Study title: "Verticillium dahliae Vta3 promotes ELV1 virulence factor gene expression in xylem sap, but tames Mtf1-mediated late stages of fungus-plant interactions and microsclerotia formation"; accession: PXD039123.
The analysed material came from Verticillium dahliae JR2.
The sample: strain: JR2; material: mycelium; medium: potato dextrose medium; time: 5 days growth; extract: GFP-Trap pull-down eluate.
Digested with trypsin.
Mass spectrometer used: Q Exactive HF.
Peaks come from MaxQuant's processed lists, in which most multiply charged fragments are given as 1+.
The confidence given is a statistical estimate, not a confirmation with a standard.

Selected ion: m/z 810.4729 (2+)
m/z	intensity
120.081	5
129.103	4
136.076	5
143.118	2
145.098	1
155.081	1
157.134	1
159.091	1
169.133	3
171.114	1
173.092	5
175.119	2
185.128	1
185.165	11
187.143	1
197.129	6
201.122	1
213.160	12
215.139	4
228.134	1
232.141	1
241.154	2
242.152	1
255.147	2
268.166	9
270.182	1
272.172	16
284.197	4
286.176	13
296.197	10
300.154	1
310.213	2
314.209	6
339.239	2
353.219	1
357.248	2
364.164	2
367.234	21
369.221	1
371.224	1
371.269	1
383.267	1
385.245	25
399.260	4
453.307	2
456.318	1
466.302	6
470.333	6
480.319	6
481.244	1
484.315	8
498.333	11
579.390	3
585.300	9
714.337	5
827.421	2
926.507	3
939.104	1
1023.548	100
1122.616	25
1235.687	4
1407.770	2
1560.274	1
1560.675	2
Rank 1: VLTAIVPVLESPEPR (confidence 0.99)
Theoretical neutral mass: 1618.9294 Da | Error: +1.1 ppm | Bond coverage: 11 of 14 | Neutral mass: 1618.931 Da
What each peak is: y1 +R 175.119, y2 +P 272.172, y5 +SPE 585.300, y6 +E 714.337, y7 +L 827.421, y8 +V 926.507, y9 +P 1023.548, y10 +V 1122.616, y11 +I 1235.687, y13 +TA 1407.770, b2 +VL 213.160, b3 +T 314.209, b4 +A 385.245, b5 +I 498.333, y2-17 255.147, y4-17 481.244, b3-18 296.197, b4-18 367.234, b5-18 480.319, b6-18 579.390, a2 185.165, a4 357.248, a5 470.333, internal-TA-28 145.098, internal-TA-18 155.081, internal-AI-28 157.134, internal-VP-28 169.133, internal-TA 173.092, internal-AI 185.128, internal-LT-28 187.143, internal-VP 197.129, internal-LT 215.139, internal-LTA-18 268.166, internal-AIV 284.197, internal-LTA 286.176, internal-IVP 310.213, internal-LTAI 399.260